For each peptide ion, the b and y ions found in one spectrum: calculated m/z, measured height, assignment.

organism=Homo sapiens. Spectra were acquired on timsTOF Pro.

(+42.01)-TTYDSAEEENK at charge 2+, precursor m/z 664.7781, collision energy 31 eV
261.16 999 y2
390.20 918 y3
519.24 703 y4
719.32 989 y6
806.35 866 y7
810.32 775 b7
921.38 918 y8
939.36 846 b8

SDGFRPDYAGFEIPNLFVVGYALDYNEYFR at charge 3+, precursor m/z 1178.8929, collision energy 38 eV
322.19 423 y2
485.25 259 y3
563.26 347 b5
671.79 999 b12^2
677.31 576 y10^2
728.33 123 b13^2
728.34 829 y5
755.35 664 y12^2
776.86 852 b14^2
804.89 458 y13^2
833.88 311 b15^2
890.42 476 b16^2
891.40 752 y6
963.95 435 b17^2
1006.43 353 y7
1013.49 546 b18^2
1040.51 623 y17^2
1063.02 681 b19^2
1066.46 394 b10
1091.53 623 b20^2
1161.58 217 y19^2
1190.55 300 y9
1208.58 59 b22^2
1265.13 306 b23^2
1342.57 458 b12
1353.61 405 y10
1410.63 329 y11
1455.65 335 b13

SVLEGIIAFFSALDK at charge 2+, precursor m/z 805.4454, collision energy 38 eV
300.19 432 b3
375.22 730 y3
429.23 517 b4
486.26 645 b5
533.29 999 y5
599.34 645 b6
680.36 354 y6
783.46 567 b8
827.43 411 y7
898.47 142 y8
1011.55 418 y9
1181.66 255 y11

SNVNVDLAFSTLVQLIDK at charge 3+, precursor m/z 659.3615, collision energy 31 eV
415.19 441 b4
514.26 999 b5
616.37 682 y5
629.29 599 b6
715.43 200 y6
742.37 658 b7
828.52 666 y7

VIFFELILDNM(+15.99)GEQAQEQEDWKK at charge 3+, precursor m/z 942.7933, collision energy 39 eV
275.21 238 y2
360.23 779 b3
461.29 482 y3
481.73 672 y7^2
507.30 464 b4
576.31 738 y4
636.34 440 b5
738.34 613 y12^2
749.42 999 b6
862.51 577 b7
868.88 571 y14^2
926.39 535 y15^2
962.46 363 y7
982.94 523 y16^2
1039.48 327 y17^2
1090.52 244 y8
1096.02 696 y18^2
1160.54 363 y19^2
1161.55 505 y9
1234.08 244 y20^2
1307.61 357 y21^2

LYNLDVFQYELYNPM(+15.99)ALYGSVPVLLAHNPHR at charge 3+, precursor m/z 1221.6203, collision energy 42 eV
277.15 733 b2
391.20 733 b3
409.23 668 y3
504.28 431 b4
523.27 611 y4
619.31 668 b5
698.89 999 y13^2
718.38 647 b6
731.37 589 y6
780.43 532 y14^2
865.45 568 b7
993.50 180 b8
1051.55 733 y19^2
1153.66 244 y10
1156.57 345 b9
1254.15 359 y22^2
1285.61 187 b10
1398.69 518 b11

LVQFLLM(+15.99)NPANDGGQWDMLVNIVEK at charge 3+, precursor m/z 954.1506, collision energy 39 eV
341.22 374 b3
375.22 75 y3
488.29 578 b4
488.31 238 y4
601.37 679 b5
602.35 999 y5
701.42 557 y6
714.45 720 b6
716.37 870 y12^2
802.39 292 y14^2
814.50 591 y7
861.49 190 b7
943.46 849 y17^2
945.54 489 y8
975.53 544 b8
1000.48 482 y18^2
1060.57 75 y9
1072.59 285 b9
1257.67 449 b11
1372.69 347 b12

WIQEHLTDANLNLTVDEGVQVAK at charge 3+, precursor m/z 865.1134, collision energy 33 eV
601.37 641 y6
718.35 944 b12^2
730.41 440 y7
845.44 788 y8
944.50 330 y9
1045.55 321 y10
1094.53 999 b9
1158.64 550 y11
1188.60 806 b21^2
1208.57 385 b10
1435.70 495 b12

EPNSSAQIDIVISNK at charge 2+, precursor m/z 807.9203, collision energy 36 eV
348.19 611 y3
428.18 999 b4
461.27 552 y4
673.42 380 y6
901.54 462 y8
1029.59 306 y9
1055.50 306 b10

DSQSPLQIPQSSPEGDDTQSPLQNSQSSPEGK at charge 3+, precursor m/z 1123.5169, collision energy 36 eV
333.18 305 y3
418.16 746 b4
430.23 999 y4
517.26 791 y5
604.29 629 y6
628.29 415 b6
636.31 487 y12^2
679.83 707 y13^2
743.86 571 y14^2
756.35 84 b7
869.44 616 b8
933.43 292 y9
1050.97 811 y20^2
1061.49 285 y10
1094.49 649 y21^2
1138.00 396 y22^2
1250.56 350 y24^2
1271.62 305 y12

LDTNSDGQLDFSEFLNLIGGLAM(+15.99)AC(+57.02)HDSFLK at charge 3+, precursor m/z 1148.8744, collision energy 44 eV
531.24 999 b5
646.27 584 b6
768.37 711 y14^2
831.35 195 b8
944.43 584 b9
977.45 288 y8
1120.05 576 y20^2
1195.52 85 y10
1206.53 626 b11
1307.64 974 y23^2
1308.61 711 y11